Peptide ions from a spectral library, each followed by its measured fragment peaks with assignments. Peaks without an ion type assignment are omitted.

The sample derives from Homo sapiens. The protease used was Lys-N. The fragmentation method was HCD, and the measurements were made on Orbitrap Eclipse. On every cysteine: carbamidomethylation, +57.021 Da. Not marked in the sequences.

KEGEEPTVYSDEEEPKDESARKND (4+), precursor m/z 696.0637
136.075 89 Y immonium
203.066 4 SD internal
223.107 6 YS-CO internal
226.154 5 PK internal
244.129 4 KD internal
245.076 4 DE internal
251.103 4 YS internal
259.093 5 EE internal
332.109 4 SDE internal
374.119 3 DEE internal
377.174 8 b7-H2O^2
386.179 6 b7^2
426.708 6 b8-H2O^2
444.209 5 b4
461.151 5 SDEE internal
555.237 6 b5-H2O
573.250 42 b5
580.287 36 y10^2
583.589 5 y15^3
635.804 10 y11-H2O^2
637.943 8 y16^3
644.809 5 y11^2
690.353 8 y6
700.327 7 y12-H2O^2
709.330 14 y12^2
743.353 4 a7
753.344 49 b7-H2O
764.846 11 y13-H2O^2
771.350 57 b7
773.852 27 y13^2
819.393 14 y7
822.362 4 y14-H2O^2
822.853 6 y14-NH3^2
831.364 39 y14^2
842.424 6 a8
852.413 12 b8-H2O
865.875 10 y15-H2O^2
866.372 13 y15-NH3^2
870.419 62 b8
874.882 100 y15^2
934.419 14 y8
947.408 14 y16-H2O^2
956.412 97 y16^2
1005.946 21 y17^2
1033.479 7 b9
1056.467 6 y18^2
1159.569 41 y10
1288.616 7 y11
Estimated confidence: 99%

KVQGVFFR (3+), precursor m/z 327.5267
120.081 82 F immonium
175.119 24 y1
322.189 43 y2
413.250 40 b4
469.255 100 y3
Estimated confidence: 99%